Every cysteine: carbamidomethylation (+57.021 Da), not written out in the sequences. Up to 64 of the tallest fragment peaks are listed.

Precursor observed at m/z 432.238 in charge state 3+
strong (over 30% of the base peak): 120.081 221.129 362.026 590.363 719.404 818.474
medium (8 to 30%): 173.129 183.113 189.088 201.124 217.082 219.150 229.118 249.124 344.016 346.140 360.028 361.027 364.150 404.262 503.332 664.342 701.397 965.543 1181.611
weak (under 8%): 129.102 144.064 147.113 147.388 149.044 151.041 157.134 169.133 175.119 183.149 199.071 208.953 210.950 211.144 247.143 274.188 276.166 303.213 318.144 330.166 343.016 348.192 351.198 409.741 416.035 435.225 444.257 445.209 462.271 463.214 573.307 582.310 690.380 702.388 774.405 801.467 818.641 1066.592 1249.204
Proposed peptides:
1) LDTFVESVTRK | 99%
Matched intensity: 68%
Bonds covered: 10 of 10
Taxon: Trichoplusia ni
Measured neutral mass: 1293.692 Da
Annotated peaks: 120.081 [immonium F], 129.102 [y1-H2O], 147.113 [y1], 189.088 [internal DT-CO], 199.071 [internal DT-H2O], 201.124 [a2], 217.082 [internal DT], 219.150 [internal FV-CO], 221.129 [internal TF-CO], 229.118 [b2], 247.143 [internal FV], 249.124 [internal TF], 303.213 [y2], 330.166 [b3], 346.140 [internal DTF-H2O], 348.192 [internal TFV], 351.198 [y6-H2O^2], 364.150 [internal DTF], 404.262 [y3], 409.741 [y7^2], 444.257 [internal SVTR], 503.332 [y4], 582.310 [y10-H2O^2], 590.363 [y5], 701.397 [y6-H2O], 719.404 [y6], 818.474 [y7], 965.543 [y8], 1066.592 [y9], 1181.611 [y10]

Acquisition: Organisms in this study: Spodoptera frugiperda and Trichoplusia ni. Conditions of this sample: strain: High Five; material: cells; extract: tryptic peptides, high pH reversed-phase prefractionated; method: MaxQuant Andromeda peak list, HCD FTMS. Proteins were digested with trypsin. Where isotope peaks gave a fragment's charge, it was converted to its singly charged m/z.